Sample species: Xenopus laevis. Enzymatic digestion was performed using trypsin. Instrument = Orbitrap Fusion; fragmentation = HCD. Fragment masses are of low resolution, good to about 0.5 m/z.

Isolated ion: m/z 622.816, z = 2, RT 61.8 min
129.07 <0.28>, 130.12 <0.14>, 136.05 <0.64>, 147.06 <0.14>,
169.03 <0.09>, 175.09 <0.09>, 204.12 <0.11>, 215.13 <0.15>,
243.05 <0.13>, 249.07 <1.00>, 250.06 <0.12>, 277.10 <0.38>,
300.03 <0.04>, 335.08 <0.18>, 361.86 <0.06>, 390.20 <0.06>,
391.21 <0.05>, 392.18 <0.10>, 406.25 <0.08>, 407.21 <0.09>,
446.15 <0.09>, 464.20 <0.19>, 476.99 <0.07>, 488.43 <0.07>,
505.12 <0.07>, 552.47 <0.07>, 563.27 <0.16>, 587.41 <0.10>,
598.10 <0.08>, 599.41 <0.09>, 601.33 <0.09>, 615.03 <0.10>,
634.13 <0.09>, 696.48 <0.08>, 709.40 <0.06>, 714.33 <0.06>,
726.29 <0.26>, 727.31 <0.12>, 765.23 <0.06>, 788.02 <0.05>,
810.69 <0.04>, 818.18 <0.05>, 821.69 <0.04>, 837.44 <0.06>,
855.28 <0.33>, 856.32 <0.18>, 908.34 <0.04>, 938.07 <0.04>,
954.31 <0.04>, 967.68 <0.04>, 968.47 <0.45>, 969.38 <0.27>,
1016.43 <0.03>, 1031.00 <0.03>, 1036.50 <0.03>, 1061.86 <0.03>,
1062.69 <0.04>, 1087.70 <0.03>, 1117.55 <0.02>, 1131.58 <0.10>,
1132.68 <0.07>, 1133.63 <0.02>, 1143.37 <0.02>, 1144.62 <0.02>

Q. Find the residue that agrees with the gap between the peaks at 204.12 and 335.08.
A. The peaks are 130.96 apart, matching methionine (M) with residue mass 131.04.

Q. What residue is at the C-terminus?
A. K, lysine.

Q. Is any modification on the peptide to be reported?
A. No reportable modification.

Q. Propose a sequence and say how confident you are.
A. LYLEYVEMGK
Certainty: high, 99%

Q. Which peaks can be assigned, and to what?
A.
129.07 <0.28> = y1-H2O+, 130.12 <0.14> = none, 136.05 <0.64> = immonium Y, 147.06 <0.14> = y1+,
169.03 <0.09> = none, 175.09 <0.09> = none, 204.12 <0.11> = y2+, 215.13 <0.15> = none,
243.05 <0.13> = none, 249.07 <1.00> = a2+, 250.06 <0.12> = none, 277.10 <0.38> = b2+,
300.03 <0.04> = none, 335.08 <0.18> = y3+, 361.86 <0.06> = none, 390.20 <0.06> = b3+,
391.21 <0.05> = none, 392.18 <0.10> = none, 406.25 <0.08> = none, 407.21 <0.09> = none,
446.15 <0.09> = y4-H2O+, 464.20 <0.19> = y4+, 476.99 <0.07> = none, 488.43 <0.07> = none,
505.12 <0.07> = none, 552.47 <0.07> = none, 563.27 <0.16> = y5+, 587.41 <0.10> = none,
598.10 <0.08> = none, 599.41 <0.09> = none, 601.33 <0.09> = none, 615.03 <0.10> = none,
634.13 <0.09> = none, 696.48 <0.08> = none, 709.40 <0.06> = none, 714.33 <0.06> = none,
726.29 <0.26> = y6+, 727.31 <0.12> = y6+ 13C, 765.23 <0.06> = none, 788.02 <0.05> = none,
810.69 <0.04> = none, 818.18 <0.05> = none, 821.69 <0.04> = none, 837.44 <0.06> = y7-H2O+,
855.28 <0.33> = y7+, 856.32 <0.18> = y7+ 13C, 908.34 <0.04> = none, 938.07 <0.04> = none,
954.31 <0.04> = none, 967.68 <0.04> = none, 968.47 <0.45> = y8+, 969.38 <0.27> = y8+ 13C,
1016.43 <0.03> = none, 1031.00 <0.03> = none, 1036.50 <0.03> = none, 1061.86 <0.03> = none,
1062.69 <0.04> = none, 1087.70 <0.03> = none, 1117.55 <0.02> = none, 1131.58 <0.10> = y9+,
1132.68 <0.07> = y9+ 13C, 1133.63 <0.02> = none, 1143.37 <0.02> = none, 1144.62 <0.02> = none